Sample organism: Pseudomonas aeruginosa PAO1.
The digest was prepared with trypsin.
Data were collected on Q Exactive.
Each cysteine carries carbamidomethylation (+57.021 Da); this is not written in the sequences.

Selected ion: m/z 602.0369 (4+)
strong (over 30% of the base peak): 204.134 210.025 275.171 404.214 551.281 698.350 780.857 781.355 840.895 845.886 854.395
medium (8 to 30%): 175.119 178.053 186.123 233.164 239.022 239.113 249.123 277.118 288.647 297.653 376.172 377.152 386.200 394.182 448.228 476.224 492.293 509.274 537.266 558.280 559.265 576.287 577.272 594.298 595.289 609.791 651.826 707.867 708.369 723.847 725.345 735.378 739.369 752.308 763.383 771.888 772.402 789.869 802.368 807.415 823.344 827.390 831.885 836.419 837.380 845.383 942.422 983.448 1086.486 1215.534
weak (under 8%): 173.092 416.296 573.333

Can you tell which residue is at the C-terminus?
It is lysine (K).

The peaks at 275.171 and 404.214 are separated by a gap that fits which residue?
Observed difference: 129.043. Matching residue: glutamate (E). Residue mass: 129.043.

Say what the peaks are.
204.134 y2 | 275.171 y3 | 404.214 y4 | 551.281 y5 | 698.350 y6 | 827.390 y7 | 942.422 y8 | 840.895 y15(2+) | 394.182 b3 | 594.298 b5 | 297.653 b5(2+) | 725.345 b6 | 789.869 b14(2+) | 854.395 b15(2+) | 186.123 y2-H2O | 386.200 y4-H2O | 831.885 y15-H2O(2+) | 239.113 b2-H2O | 376.172 b3-H2O | 377.152 b3-NH3 | 476.224 b4-NH3 | 576.287 b5-H2O | 577.272 b5-NH3 | 288.647 b5-H2O(2+) | 609.791 b11-NH3(2+) | 723.847 b13-NH3(2+) | 780.857 b14-H2O(2+) | 781.355 b14-NH3(2+) | 845.383 b15-H2O(2+) | 249.123 internal EF-CO | 277.118 internal EF | 845.886 b15-H2O(2+) isotope

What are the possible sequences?
QQHVTMPARDALDDEFFEAGK
Reliability: almost certain, 99%

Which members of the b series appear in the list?
b3, b5, b6, b14 and b15.

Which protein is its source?
Glutamine synthetase (glnA, Q9HU65), residues 28 to 48.

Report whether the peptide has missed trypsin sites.
Yes, 1; the enzyme did not cut after R9.

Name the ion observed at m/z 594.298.
The peak at m/z 594.298 is b5: the first 5 residues (QQHVT), charge 1+.